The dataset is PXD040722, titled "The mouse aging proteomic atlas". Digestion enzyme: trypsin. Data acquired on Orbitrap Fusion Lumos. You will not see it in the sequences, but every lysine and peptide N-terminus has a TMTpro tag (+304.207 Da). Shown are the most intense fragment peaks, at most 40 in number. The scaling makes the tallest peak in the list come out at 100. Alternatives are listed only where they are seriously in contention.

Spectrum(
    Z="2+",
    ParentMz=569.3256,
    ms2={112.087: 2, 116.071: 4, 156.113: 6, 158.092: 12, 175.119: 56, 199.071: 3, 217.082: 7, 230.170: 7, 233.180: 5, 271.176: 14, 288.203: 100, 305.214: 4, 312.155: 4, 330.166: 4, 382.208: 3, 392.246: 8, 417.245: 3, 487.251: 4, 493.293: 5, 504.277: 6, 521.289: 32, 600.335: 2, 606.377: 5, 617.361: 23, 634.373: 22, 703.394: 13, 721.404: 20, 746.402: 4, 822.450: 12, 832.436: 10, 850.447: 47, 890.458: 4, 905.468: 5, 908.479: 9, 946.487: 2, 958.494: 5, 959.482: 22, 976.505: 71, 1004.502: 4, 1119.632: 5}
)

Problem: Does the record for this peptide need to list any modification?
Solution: No, there is none to report.

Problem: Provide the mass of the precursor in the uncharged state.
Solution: Result 1136.637 Da; calc: (m/z − 1.00728) × 2.

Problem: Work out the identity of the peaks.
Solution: 175.12 is y1 +R, 288.20 is y2 +L, 417.25 is y3 +E, 504.28 is y4 +S, 617.36 is y5 +I, 746.40 is y6 +E, 392.25 is b1 +S, 521.29 is b2 +E, 634.37 is b3 +I, 721.40 is b4 +S, 850.45 is b5 +E, 158.09 is y1-NH3, 271.18 is y2-NH3, 487.25 is y4-NH3, 600.34 is y5-NH3, 703.39 is b4-H2O, 832.44 is b5-H2O, 493.29 is a2, 606.38 is a3, 822.45 is a5, 199.07 is SE-H2O internal, 217.08 is SE internal, 312.16 is EIS-H2O internal, 330.17 is EIS internal, 112.09 is immonium R-NH3, 305.21 is cleaved tag

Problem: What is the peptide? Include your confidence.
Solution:
1. SEISELR: 0.99